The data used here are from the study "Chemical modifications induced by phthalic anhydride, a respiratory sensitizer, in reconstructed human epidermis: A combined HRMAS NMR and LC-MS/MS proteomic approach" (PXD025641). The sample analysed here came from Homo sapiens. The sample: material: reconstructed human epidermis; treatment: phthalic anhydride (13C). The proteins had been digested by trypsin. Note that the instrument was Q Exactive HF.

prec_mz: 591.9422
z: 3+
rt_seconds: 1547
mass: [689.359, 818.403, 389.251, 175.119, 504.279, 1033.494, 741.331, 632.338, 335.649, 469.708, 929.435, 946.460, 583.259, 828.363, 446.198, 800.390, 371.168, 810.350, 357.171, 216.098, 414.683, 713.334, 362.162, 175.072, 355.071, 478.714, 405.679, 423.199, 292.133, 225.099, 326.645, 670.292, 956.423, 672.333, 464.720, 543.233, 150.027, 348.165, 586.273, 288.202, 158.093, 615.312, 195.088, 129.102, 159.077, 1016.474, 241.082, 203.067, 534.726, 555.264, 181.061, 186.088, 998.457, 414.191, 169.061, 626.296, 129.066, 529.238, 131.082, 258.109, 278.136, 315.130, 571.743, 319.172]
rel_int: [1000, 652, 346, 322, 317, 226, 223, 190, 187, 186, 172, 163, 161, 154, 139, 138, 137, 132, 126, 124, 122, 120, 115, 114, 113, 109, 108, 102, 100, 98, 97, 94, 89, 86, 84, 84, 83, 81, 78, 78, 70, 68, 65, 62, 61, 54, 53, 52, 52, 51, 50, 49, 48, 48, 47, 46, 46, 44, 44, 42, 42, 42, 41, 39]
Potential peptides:
1. DSSRHSASQEGQDTIR (prob. 99%)
Modified residues: none | Formula: C68H112N26O30 | Calculated mass: 1772.8038 Da | Error: +0.6 ppm | Explained intensity: 86% | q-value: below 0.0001 | Protein match: Filaggrin (FLG, P20930) | Protein's organism: Homo sapiens
Annotated peaks: internal-SA-CO = 131.08 | y1-NH3 = 158.09 | internal-SA = 159.08 | a2 = 175.07 | y1 = 175.12 | internal-GQ = 186.09 | b2 = 203.07 | internal-SQ = 216.10 | internal-HS = 225.10 | internal-QE = 258.11 | y2 = 288.20 | b5 2+ = 292.13 | internal-QEG = 315.13 | b6-H2O 2+ = 326.65 | b6 2+ = 335.65 | b7-H2O 2+ = 362.16 | b7 2+ = 371.17 | y3 = 389.25 | b8-H2O 2+ = 405.68 | b8 2+ = 414.68 | b4 = 446.20 | b9-H2O 2+ = 469.71 | b9 2+ = 478.71 | y4 = 504.28 | b10-NH3 2+ = 534.73 | b10 2+ = 543.23 | a5 = 555.26 | b11 2+ = 571.74 | b5 = 583.26 | precursor-NH3 3+ = 586.27 | y5-NH3 = 615.31 | y5 = 632.34 | b6 = 670.29 | y6-NH3 = 672.33 | y6 = 689.36 | a7 = 713.33 | b7 = 741.33 | y7-H2O = 800.39 | b8-H2O = 810.35 | y7 = 818.40 | b8 = 828.36 | y8-NH3 = 929.44 | y8 = 946.46 | b9 = 956.42 | y9-NH3 = 1016.47 | y9 = 1033.49